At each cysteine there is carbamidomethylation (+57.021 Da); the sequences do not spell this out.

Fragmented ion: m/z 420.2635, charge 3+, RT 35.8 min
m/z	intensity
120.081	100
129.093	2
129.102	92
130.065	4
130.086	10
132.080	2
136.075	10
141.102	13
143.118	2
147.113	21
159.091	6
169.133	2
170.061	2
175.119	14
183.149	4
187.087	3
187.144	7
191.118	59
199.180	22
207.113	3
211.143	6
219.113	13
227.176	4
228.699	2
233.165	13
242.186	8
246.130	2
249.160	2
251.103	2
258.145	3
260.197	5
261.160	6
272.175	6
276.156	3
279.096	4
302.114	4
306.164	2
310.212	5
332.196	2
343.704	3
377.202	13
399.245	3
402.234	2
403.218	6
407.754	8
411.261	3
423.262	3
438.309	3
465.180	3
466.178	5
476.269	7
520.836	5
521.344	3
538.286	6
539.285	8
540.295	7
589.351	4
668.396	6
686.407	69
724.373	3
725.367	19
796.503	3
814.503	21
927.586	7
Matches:
1. AFIIKPLVTEK: 0.99
Chemical formula: C61H103N13O15
Error: -0.8 ppm
Neutral mass: 1257.769 Da
Interpreted peaks: 120.081 (imm. F) | 129.102 (y1-H2O+) | 130.086 (y1-NH3+) | 147.113 (y1+) | 183.149 (internal PL-CO) | 191.118 (a2+) | 199.180 (internal II-CO) | 211.143 (internal PL) | 219.113 (b2+) | 227.176 (internal II) | 233.165 (internal FI-CO) | 242.186 (internal IK) | 258.145 (y2-H2O+) | 261.160 (internal FI) | 276.156 (y2+) | 310.212 (internal PLV) | 332.196 (b3+) | 343.704 (y6++) | 377.202 (y3+) | 399.245 (y7-NH3++) | 407.754 (y7++) | 411.261 (internal PLVT) | 438.309 (internal KPLV) | 476.269 (y4+) | 520.836 (y9++) | 589.351 (y5+) | 668.396 (y6-H2O+) | 686.407 (y6+) | 814.503 (y7+) | 927.586 (y8+)

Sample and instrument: Digest: trypsin. The instrument was Q Exactive HF, and the fragmentation method was HCD.